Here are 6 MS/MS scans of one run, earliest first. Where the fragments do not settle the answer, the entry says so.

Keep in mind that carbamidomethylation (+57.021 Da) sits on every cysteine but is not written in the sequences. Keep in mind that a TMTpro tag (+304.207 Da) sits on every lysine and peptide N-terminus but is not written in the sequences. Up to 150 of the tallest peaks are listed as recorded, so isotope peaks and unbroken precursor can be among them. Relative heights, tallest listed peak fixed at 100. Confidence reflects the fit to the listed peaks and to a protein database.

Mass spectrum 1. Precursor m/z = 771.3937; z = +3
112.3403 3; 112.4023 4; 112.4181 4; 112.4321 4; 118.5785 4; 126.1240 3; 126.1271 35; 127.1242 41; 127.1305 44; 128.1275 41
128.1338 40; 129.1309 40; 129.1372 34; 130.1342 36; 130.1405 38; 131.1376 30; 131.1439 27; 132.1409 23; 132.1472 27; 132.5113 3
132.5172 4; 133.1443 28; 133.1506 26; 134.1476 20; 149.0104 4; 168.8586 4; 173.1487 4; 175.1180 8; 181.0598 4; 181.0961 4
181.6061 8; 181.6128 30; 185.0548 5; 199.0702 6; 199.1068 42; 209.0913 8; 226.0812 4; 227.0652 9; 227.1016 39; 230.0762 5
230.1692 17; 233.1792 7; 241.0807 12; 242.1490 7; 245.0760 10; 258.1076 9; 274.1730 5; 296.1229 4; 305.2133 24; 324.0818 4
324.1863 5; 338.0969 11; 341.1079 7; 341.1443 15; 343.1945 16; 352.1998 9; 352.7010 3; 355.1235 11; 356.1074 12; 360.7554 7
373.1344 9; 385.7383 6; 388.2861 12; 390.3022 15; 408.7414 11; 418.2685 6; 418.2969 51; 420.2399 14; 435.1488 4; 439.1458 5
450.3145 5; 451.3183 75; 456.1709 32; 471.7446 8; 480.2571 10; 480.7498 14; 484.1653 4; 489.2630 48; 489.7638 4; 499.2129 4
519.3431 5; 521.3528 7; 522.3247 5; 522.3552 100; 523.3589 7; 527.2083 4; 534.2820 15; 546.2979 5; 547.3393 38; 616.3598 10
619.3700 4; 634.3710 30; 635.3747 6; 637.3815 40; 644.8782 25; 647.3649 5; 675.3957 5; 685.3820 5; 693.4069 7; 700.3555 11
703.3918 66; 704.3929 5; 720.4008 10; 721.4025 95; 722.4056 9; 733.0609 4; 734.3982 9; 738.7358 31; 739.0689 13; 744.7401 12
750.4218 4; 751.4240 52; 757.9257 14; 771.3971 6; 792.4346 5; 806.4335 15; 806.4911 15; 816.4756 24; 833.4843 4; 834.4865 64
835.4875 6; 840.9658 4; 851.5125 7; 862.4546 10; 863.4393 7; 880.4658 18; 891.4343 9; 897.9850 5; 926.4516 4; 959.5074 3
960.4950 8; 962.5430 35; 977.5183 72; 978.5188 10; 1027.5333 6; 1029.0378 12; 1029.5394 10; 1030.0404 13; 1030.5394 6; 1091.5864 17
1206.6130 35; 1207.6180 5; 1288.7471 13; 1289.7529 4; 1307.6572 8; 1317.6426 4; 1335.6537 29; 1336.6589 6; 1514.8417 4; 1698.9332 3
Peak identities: y1 451.3183, y2 522.3552, y3 637.3815, y4 751.4240, y5 880.4658, y6 977.5183, y6^2+ 489.2630, b1 418.2969, b2 547.3393, b3 634.3710, b4 721.4025, b5 834.4865, b6 962.5430, b7 1091.5864, b8 1206.6130, b9 1335.6537, y3-H2O 619.3700, y4-NH3 734.3982, y5-H2O 862.4546, y5-NH3 863.4393, y6-H2O 959.5074, y6-NH3 960.4950, y6-H2O^2+ 480.2571, y6-NH3^2+ 480.7498, b3-H2O 616.3598, b4-H2O 703.3918, b5-H2O 816.4756, b9-H2O 1317.6426, a1 390.3022, a2 519.3431, a4 693.4069, a5 806.4911, a9 1307.6572, parent^3+ 771.3971, int EP-CO 199.1068, int EP-H2O 209.0913, int ED-H2O 227.0652, int EP 227.1016, int ND 230.0762, int LQ 242.1490, int ED 245.0760, int QE 258.1076, int PEN 341.1443, int QED-H2O 355.1235, int QED 373.1344, int PEND 456.1709, int PENDA 527.2083, intact tag 305.2133, tag reporter 126.1240, tag reporter 126.1271, tag reporter 127.1242, tag reporter 127.1305, tag reporter 128.1275, tag reporter 128.1338, tag reporter 129.1309, tag reporter 129.1372, tag reporter 130.1342, tag reporter 130.1405, tag reporter 131.1376, tag reporter 131.1439, tag reporter 132.1409, tag reporter 132.1472, tag reporter 133.1443, tag reporter 133.1506, tag reporter 134.1476, y6^2+ 13C 489.7638, y2 13C 523.3589, b3 13C 635.3747, b4-H2O 13C 704.3929, b4 13C 722.4056, b5 13C 835.4875, y6 13C 978.5188, b8 13C 1207.6180, b9 13C 1336.6589
Peptide call: IESSLQEDEPENDAK
Certainty: confident
Calculated mass: 2311.1676 Da
From protein: Complex I assembly factor TIMMDC1, mitochondrial (TIMMDC1, Q9NPL8)

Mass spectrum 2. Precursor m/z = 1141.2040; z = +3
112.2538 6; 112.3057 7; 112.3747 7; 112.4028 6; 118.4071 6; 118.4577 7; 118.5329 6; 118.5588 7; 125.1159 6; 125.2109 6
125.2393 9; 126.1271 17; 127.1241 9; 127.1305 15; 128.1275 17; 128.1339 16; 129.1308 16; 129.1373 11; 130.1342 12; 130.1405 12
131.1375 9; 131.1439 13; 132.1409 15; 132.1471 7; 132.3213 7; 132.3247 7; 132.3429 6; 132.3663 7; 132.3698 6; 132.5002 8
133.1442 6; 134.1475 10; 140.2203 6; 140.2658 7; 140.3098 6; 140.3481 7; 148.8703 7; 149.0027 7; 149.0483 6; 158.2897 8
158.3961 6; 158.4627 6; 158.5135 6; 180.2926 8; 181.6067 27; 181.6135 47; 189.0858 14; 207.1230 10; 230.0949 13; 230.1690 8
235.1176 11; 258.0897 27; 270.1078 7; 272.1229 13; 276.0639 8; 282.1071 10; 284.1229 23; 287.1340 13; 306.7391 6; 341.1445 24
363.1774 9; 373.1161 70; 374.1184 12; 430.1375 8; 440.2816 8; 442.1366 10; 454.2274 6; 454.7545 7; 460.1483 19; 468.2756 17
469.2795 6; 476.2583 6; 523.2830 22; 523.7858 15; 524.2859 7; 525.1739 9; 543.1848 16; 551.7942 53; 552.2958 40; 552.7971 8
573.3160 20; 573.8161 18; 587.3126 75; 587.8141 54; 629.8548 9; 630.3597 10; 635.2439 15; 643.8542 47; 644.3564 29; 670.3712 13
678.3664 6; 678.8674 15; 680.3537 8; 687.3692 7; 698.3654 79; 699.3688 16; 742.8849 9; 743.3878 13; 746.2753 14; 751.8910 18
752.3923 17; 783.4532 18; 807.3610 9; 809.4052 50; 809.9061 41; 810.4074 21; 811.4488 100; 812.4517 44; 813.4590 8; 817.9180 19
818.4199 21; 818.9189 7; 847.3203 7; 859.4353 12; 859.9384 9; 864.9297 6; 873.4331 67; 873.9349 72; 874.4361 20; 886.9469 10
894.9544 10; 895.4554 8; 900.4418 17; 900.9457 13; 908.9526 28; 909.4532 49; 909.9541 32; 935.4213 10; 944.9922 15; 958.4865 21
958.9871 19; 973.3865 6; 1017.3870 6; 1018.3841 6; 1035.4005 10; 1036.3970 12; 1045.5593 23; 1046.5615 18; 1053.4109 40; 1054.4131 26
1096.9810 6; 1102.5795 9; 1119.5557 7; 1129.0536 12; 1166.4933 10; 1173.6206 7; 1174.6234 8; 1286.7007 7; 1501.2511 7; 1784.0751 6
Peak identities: y10 1053.4109, y11 1166.4933, b1 468.2756, b3 698.3654, b4 811.4488, b6 1045.5593, b6^2+ 523.2830, b7 1102.5795, b7^2+ 551.7942, b8 1173.6206, b8^2+ 587.3126, b9 1286.7007, b9^2+ 643.8542, b10^2+ 687.3692, b11^2+ 751.8910, b12^2+ 809.4052, b13^2+ 873.4331, b14^2+ 908.9526, b15^2+ 958.4865, y2-H2O 189.0858, y10-H2O 1035.4005, b3-H2O 680.3537, b10-H2O^2+ 678.3664, b11-H2O^2+ 742.8849, b14-NH3^2+ 900.4418, b19-H2O^2+ 1119.5557, a1 440.2816, a3 670.3712, a4 783.4532, int PH-CO 207.1230, int PC-CO 230.0949, int PH 235.1176, int PC 258.0897, int CD 276.0639, int PAD 284.1229, int TGQ 287.1340, int GPAD 341.1445, int PHGA 363.1774, int PCD 373.1161, int PCDS 460.1483, int PHGAI 476.2583, tag reporter 126.1271, tag reporter 127.1241, tag reporter 127.1305, tag reporter 128.1275, tag reporter 128.1339, tag reporter 129.1308, tag reporter 129.1373, tag reporter 130.1342, tag reporter 130.1405, tag reporter 131.1375, tag reporter 131.1439, tag reporter 132.1409, tag reporter 132.1471, tag reporter 133.1442, tag reporter 134.1475, int PCD 13C 374.1184, b1 13C 469.2795, b6^2+ 13C 523.7858, b6^2+ 13C2 524.2859, b7^2+ 13C 552.2958, b7^2+ 13C2 552.7971, b8^2+ 13C 587.8141, b9^2+ 13C 644.3564, b3 13C 699.3688, b11-H2O^2+ 13C 743.3878, b11^2+ 13C 752.3923, b12^2+ 13C 809.9061, b12^2+ 13C2 810.4074, b4 13C 812.4517, b4 13C2 813.4590, b13^2+ 13C 873.9349, b13^2+ 13C2 874.4361, b14-NH3^2+ 13C 900.9457, b14^2+ 13C 909.4532, b14^2+ 13C2 909.9541, b15^2+ 13C 958.9871, y10-H2O 13C 1036.3970, b6 13C 1046.5615, y10 13C 1054.4131, b8 13C 1174.6234
Peptide call: YTELPHGAISEDQAVGPADIPCDSTGQTST
Certainty: confident
Calculated mass: 3420.5952 Da
From protein: dCTP pyrophosphatase 1 (DCTPP1, Q9H773)

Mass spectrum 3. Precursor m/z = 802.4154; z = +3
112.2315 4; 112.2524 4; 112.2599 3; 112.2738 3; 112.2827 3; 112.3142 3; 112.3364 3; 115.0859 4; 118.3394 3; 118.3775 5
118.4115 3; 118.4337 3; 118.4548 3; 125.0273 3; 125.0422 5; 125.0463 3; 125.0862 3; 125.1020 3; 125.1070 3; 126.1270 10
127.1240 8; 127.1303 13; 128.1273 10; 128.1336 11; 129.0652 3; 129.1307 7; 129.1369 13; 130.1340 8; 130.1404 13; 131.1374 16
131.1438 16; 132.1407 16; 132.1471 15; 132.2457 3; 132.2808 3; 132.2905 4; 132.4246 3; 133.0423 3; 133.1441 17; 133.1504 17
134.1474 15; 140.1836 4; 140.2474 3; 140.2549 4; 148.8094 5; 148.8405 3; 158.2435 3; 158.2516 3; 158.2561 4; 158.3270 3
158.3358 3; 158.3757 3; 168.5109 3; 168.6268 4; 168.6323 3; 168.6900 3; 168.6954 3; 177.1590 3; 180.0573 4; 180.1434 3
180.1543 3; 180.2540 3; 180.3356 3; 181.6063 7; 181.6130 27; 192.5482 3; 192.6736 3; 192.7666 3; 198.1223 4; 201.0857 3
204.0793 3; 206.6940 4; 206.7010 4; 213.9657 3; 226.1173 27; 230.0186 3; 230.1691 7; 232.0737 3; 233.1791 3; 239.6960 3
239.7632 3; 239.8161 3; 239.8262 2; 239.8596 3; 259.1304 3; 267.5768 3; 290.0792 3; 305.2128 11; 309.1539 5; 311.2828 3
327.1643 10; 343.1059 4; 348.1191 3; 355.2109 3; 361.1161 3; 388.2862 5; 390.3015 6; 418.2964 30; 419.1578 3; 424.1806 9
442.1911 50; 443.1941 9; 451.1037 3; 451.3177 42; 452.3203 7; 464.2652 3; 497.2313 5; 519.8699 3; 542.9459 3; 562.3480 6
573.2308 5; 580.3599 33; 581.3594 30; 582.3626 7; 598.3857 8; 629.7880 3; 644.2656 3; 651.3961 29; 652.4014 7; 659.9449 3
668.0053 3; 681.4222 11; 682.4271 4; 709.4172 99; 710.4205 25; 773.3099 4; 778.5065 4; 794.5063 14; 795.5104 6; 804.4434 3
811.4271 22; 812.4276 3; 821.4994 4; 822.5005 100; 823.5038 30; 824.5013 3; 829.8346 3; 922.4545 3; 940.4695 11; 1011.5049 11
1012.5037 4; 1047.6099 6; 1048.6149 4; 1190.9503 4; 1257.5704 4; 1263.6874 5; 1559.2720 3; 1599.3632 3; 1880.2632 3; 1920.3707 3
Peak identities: y1 451.3177, y2 580.3599, y3 651.3961, y4 811.4271, y5 940.4695, y6 1011.5049, y8 1257.5704, b1 418.2964, b3 709.4172, b4 822.5005, b6 1047.6099, b8 1263.6874, y2-H2O 562.3480, y5-H2O 922.4545, a1 390.3015, a3 681.4222, a4 794.5063, int PQ-CO 198.1223, int AE 201.0857, int CA-CO 204.0793, int PQ 226.1173, int CA 232.0737, int EC 290.0792, int PQT-H2O 309.1539, int PQT 327.1643, int AEC-H2O 343.1059, int TDM 348.1191, int AEC 361.1161, int TDMA 419.1578, int PQTD 442.1911, int PQTDM 573.2308, int PQTDMA 644.2656, immonium C(cam) 133.0423, intact tag 305.2128, tag reporter 126.1270, tag reporter 127.1240, tag reporter 127.1303, tag reporter 128.1273, tag reporter 128.1336, tag reporter 129.1307, tag reporter 129.1369, tag reporter 130.1340, tag reporter 130.1404, tag reporter 131.1374, tag reporter 131.1438, tag reporter 132.1407, tag reporter 132.1471, tag reporter 133.1441, tag reporter 133.1504, tag reporter 134.1474, int PQTD 13C 443.1941, y1 13C 452.3203, y3 13C 652.4014, a3 13C 682.4271, b3 13C 710.4205, a4 13C 795.5104, y4 13C 812.4276, b4 13C 823.5038, b4 13C2 824.5013, y6 13C 1012.5037, b6 13C 1048.6149
Peptide call: LYQIPQTDMAECAEK
Certainty: confident
Calculated mass: 2404.2264 Da
From protein: Neurofibromin (NF1, P21359)

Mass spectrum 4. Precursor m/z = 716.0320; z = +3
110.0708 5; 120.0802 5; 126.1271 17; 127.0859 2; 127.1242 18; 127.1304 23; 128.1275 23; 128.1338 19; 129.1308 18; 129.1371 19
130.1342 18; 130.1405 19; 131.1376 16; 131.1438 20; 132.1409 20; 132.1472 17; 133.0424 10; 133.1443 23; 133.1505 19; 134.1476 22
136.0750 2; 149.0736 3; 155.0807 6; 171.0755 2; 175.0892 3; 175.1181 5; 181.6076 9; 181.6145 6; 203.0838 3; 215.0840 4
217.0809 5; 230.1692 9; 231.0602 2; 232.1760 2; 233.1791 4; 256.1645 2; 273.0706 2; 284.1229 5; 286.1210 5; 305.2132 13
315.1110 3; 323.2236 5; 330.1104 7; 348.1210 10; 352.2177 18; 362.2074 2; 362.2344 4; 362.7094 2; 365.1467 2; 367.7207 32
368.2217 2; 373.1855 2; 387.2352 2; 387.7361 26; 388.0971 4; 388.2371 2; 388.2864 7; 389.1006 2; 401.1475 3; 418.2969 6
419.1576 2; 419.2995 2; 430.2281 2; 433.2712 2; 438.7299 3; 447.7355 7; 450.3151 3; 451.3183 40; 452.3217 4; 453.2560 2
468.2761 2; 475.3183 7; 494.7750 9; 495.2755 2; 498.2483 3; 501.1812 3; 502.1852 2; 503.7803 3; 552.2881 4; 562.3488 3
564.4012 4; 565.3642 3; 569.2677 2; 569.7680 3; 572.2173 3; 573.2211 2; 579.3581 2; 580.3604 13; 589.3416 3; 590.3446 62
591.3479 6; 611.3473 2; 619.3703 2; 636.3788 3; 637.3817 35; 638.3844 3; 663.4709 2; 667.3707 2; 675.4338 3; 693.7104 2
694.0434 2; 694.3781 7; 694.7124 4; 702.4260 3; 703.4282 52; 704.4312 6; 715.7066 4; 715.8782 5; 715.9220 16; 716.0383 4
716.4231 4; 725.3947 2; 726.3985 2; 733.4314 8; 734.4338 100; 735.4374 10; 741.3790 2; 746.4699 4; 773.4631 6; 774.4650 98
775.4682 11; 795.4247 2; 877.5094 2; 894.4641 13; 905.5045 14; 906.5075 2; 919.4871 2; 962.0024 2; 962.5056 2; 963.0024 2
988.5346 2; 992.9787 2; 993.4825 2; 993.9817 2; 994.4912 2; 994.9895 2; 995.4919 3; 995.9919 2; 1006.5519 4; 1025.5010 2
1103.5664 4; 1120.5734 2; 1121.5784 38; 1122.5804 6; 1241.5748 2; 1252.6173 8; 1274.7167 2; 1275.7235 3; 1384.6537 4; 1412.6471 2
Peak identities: y1 451.3183, y2 580.3604, y3 637.3817, y4 734.4338, y4^2+ 367.7207, y5 894.4641, y5^2+ 447.7355, y6 1025.5010, y8 1241.5748, b1 362.2344, b2 475.3183, b3 590.3446, b4 703.4282, b5 774.4650, b6 905.5045, b7 1006.5519, b8 1121.5784, b9 1252.6173, b10 1412.6471, y3-H2O 619.3703, y4-H2O 716.4231, y5-H2O^2+ 438.7299, b7-H2O 988.5346, b8-H2O 1103.5664, a3 562.3488, a4 675.4338, a5 746.4699, a6 877.5094, a10 1384.6537, int PG-CO 127.0859, int PG 155.0807, int AM-CO 175.0892, int AM 203.0838, int TD 217.0809, int PGE 284.1229, int CPG 315.1110, int MTD-H2O 330.1104, int MTD 348.1210, int AMTD 419.1576, immonium C(cam) 133.0424, intact tag 305.2132, tag reporter 126.1271, tag reporter 127.1242, tag reporter 127.1304, tag reporter 128.1275, tag reporter 128.1338, tag reporter 129.1308, tag reporter 129.1371, tag reporter 130.1342, tag reporter 130.1405, tag reporter 131.1376, tag reporter 131.1438, tag reporter 132.1409, tag reporter 132.1472, tag reporter 133.1443, tag reporter 133.1505, tag reporter 134.1476, y4^2+ 13C 368.2217, y1 13C 452.3217, b3 13C 591.3479, y3 13C 638.3844, b4 13C 704.4312, y4 13C 735.4374, b5 13C 775.4682, b6 13C 906.5075, b8 13C 1122.5804
Peptide call: GLDIAMTDMCPGEK
Certainty: confident
Calculated mass: 2145.0765 Da
From protein: Peptidyl-prolyl cis-trans isomerase FKBP7 (FKBP7, Q9Y680)

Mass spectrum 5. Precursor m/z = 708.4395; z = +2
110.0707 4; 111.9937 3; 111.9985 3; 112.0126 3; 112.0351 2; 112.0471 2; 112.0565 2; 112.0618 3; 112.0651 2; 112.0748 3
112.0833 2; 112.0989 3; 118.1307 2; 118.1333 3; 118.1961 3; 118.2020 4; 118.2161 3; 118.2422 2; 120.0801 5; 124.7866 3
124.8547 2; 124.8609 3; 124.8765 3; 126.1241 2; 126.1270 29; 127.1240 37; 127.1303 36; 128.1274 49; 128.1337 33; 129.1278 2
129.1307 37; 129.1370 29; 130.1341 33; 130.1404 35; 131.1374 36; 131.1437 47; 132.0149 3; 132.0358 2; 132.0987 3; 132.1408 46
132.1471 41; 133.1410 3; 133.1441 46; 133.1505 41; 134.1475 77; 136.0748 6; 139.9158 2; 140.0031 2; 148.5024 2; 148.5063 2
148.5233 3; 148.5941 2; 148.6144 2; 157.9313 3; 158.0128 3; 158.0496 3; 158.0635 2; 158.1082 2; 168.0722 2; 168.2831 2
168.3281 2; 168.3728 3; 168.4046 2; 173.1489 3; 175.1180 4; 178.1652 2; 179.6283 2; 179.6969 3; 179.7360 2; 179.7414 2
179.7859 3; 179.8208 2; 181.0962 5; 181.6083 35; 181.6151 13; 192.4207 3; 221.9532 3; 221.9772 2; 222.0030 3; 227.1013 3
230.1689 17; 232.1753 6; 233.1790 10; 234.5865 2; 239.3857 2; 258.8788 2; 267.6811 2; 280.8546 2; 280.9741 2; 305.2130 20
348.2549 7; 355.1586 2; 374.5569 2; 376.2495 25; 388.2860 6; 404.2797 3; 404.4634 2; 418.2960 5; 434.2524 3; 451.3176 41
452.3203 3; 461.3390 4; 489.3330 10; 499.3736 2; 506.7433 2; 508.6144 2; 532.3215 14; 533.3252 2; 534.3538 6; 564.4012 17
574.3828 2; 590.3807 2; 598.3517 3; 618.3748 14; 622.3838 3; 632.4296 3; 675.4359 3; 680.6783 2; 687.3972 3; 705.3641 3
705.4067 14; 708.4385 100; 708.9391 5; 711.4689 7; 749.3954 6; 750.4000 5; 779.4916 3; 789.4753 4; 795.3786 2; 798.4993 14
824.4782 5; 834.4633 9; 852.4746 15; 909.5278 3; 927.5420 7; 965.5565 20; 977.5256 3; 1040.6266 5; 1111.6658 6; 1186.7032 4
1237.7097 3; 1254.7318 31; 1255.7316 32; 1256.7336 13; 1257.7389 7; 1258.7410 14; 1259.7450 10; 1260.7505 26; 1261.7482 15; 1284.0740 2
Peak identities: y1 451.3176, y2 564.4012, y3 711.4689, y4 798.4993, y5 927.5420, y6 1040.6266, b1 376.2495, b2 489.3330, b3 618.3748, b4 705.4067, b5 852.4746, b6 965.5565, y5-H2O 909.5278, b4-H2O 687.3972, b5-H2O 834.4633, a1 348.2549, a2 461.3390, a3 590.3807, a5 824.4782, parent^2+ 708.4385, immonium F 120.0801, intact tag 305.2130, tag reporter 126.1241, tag reporter 126.1270, tag reporter 127.1240, tag reporter 127.1303, tag reporter 128.1274, tag reporter 128.1337, tag reporter 129.1278, tag reporter 129.1307, tag reporter 129.1370, tag reporter 130.1341, tag reporter 130.1404, tag reporter 131.1374, tag reporter 131.1437, tag reporter 132.1408, tag reporter 132.1471, tag reporter 133.1410, tag reporter 133.1441, tag reporter 133.1505, tag reporter 134.1475, y1 13C 452.3203, parent^2+ 13C 708.9391
Peptide call: ALESFIK
Certainty: likely

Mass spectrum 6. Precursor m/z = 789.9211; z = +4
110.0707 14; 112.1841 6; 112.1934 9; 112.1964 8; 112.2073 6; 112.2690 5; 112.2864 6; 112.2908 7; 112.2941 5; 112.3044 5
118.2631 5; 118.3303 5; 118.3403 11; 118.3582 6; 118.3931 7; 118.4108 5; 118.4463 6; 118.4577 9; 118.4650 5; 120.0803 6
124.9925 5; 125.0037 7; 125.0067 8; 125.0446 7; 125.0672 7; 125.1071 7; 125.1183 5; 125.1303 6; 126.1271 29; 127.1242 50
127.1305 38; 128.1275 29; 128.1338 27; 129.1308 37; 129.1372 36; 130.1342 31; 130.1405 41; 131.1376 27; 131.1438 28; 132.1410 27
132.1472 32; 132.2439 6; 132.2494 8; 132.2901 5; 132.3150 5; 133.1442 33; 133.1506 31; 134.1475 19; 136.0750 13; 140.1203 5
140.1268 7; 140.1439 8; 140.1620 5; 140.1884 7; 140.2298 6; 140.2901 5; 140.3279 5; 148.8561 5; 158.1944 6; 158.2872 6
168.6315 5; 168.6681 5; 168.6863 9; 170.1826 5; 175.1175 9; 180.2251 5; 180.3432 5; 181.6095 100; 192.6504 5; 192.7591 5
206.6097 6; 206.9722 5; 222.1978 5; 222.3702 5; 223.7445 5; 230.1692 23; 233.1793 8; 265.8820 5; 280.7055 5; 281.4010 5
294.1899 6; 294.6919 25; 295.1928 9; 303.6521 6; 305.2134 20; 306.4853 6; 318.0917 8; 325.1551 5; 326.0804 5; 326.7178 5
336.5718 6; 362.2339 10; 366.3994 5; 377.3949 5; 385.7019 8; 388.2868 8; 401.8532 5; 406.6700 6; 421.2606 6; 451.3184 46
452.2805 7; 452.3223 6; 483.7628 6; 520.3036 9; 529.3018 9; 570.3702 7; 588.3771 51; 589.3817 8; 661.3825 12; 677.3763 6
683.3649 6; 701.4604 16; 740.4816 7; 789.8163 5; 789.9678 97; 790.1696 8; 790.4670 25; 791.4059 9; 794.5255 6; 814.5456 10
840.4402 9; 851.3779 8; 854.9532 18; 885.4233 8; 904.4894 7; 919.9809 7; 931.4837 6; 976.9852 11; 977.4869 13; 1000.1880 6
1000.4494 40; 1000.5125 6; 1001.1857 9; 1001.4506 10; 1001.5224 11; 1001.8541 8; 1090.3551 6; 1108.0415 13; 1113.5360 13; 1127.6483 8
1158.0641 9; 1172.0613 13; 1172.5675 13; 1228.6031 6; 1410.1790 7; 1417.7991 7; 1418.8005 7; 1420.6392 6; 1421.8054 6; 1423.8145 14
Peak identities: y1 451.3184, y2 588.3771, y2^2+ 294.6919, y3 701.4604, y4 814.5456, b1 362.2339, b3 520.3036, b4 683.3649, b6 885.4233, b7 1000.4494, b8 1113.5360, b10^2+ 854.9532, b12^2+ 976.9852, b15^2+ 1172.0613, b16^2+ 1228.6031, y2-H2O 570.3702, int SDD 318.0917, int KED 677.3763, int YKED 840.4402, immonium H 110.0707, immonium F 120.0803, immonium Y 136.0750, intact tag 305.2134, tag reporter 126.1271, tag reporter 127.1242, tag reporter 127.1305, tag reporter 128.1275, tag reporter 128.1338, tag reporter 129.1308, tag reporter 129.1372, tag reporter 130.1342, tag reporter 130.1405, tag reporter 131.1376, tag reporter 131.1438, tag reporter 132.1410, tag reporter 132.1472, tag reporter 133.1442, tag reporter 133.1506, tag reporter 134.1475, y2^2+ 13C 295.1928, y1 13C 452.3223, y2 13C 589.3817, b12^2+ 13C 977.4869, b7 13C 1001.4506, b15^2+ 13C 1172.5675
Peptide call: GASYSDDIYKEDFNELLHK
Certainty: confident
Calculated mass: 3155.6597 Da
From protein: WD repeat-containing protein 17 (WDR17, Q8IZU2)

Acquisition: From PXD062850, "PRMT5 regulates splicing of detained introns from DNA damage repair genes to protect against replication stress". Origin (species): Homo sapiens. Sample conditions: material: Merkel cell carcinoma cells. Digested with trypsin. Fragmentation by HCD; spectra measured on Orbitrap Eclipse.